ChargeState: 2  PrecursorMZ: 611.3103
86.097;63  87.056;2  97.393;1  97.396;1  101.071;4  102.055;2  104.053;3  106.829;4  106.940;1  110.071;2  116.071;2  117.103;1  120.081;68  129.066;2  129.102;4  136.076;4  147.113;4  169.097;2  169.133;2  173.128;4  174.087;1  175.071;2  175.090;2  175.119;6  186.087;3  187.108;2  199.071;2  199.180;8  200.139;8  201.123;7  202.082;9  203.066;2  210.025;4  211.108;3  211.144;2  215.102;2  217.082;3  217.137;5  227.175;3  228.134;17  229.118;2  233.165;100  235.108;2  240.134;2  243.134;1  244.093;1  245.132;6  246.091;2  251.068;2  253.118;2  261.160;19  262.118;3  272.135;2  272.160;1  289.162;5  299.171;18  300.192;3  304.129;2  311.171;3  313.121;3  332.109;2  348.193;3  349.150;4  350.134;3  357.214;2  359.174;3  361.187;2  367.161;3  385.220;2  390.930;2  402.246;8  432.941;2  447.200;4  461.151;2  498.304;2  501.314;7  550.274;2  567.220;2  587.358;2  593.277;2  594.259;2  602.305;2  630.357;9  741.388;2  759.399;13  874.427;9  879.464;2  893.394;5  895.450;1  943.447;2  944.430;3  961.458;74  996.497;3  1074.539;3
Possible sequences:
#1 FISDEEVLNR (prob. 99%)
Modifications: none | Precursor error: +1.9 ppm | Intensity explained: 71% | Bond coverage: 9 of 9 | Species: Porites lobata | Neutral mass: 1220.606 Da | Order not shown by the fragments: none
Fragment ions: 233.17: a(2), 961.46: y(8), 120.08: immonium F, 86.10: immonium L/I, 261.16: b(2), 228.13: int LN, 759.40: y(6), 630.36: y(5), 874.43: y(7), 402.25: y(3), 200.14: int LN-CO, 201.12: int IS, 501.31: y(4), 175.12: y(1), 289.16: y(2), 173.13: int IS-CO, 944.43: y(8)-NH3, 211.11: int EV-H2O, 348.19: b(3), 1074.54: y(9), 203.07: int SD, 385.22: y(3)-NH3, 943.45: y(8)-H2O, 175.07: int SD-CO, 87.06: immonium N, 102.06: immonium E, 229.12: int EV, 332.11: int SDE, 461.15: int SDEE, 272.14: y(2)-NH3, 602.31: prec-H2O++, 741.39: y(6)-H2O

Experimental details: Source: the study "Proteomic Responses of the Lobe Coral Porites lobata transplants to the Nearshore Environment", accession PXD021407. Sample species: Porites lobata. The sample: material: coral fragment; extract: host S9 post-mitochondrial protein fraction, tryptic digest. Peptides were produced with trypsin as the protease. Acquisition details: instrument Q Exactive, fragmentation HCD.